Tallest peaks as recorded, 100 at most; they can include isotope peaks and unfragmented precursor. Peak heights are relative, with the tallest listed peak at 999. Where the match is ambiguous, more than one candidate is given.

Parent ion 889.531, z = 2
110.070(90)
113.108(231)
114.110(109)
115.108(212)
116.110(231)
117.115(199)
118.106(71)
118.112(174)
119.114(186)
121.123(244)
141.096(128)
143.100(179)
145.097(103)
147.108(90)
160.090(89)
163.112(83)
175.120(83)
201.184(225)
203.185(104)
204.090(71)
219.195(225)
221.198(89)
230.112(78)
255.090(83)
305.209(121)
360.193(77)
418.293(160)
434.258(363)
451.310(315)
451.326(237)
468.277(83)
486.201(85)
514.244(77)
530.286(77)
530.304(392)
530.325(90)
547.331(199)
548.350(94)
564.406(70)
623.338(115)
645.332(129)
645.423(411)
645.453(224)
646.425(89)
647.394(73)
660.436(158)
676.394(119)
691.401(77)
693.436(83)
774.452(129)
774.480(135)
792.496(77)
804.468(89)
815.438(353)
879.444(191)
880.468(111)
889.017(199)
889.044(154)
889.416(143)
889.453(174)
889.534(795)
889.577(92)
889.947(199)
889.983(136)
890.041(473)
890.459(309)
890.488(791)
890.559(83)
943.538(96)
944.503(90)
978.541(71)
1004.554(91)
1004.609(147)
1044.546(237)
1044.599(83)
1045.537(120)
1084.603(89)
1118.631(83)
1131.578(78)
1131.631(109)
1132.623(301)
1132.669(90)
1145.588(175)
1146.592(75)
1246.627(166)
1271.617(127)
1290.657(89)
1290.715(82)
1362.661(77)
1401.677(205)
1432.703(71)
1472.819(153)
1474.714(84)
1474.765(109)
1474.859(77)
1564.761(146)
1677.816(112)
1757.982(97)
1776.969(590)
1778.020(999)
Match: (itraq8)-ELINPDVEIK(itraq8) - probable
Modified residues: an iTRAQ 8-plex tag on the N-terminus and an iTRAQ 8-plex tag on K10; Bond coverage: 7 of 9; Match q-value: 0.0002; Observed mass: 1777.047 Da; Order not shown by the fragments: P5-V7
Matched peaks: 113.108 = tag reporter | 114.110 = tag reporter | 115.108 = tag reporter | 116.110 = tag reporter | 117.115 = tag reporter | 118.106 = tag reporter | 118.112 = tag reporter | 119.114 = tag reporter | 434.258 = b1 | 451.326 = y1 | 547.331 = b2 | 564.406 = y2 | 660.436 = b3 | 693.436 = y3 | 774.480 = b4 | 889.534 = parent++ | 1004.609 = y6 | 1118.631 = y7

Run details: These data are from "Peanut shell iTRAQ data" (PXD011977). In terms of species, the sample is from Arachis hypogaea. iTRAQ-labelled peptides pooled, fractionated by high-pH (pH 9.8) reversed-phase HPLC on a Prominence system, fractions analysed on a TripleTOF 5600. The sample: run type: fraction series; material: shell; extract: high-pH reversed-phase peptide fraction; itraq channels: mixed treatment conditions. Peptides were produced with trypsin as the protease. MS used: TripleTOF 5600.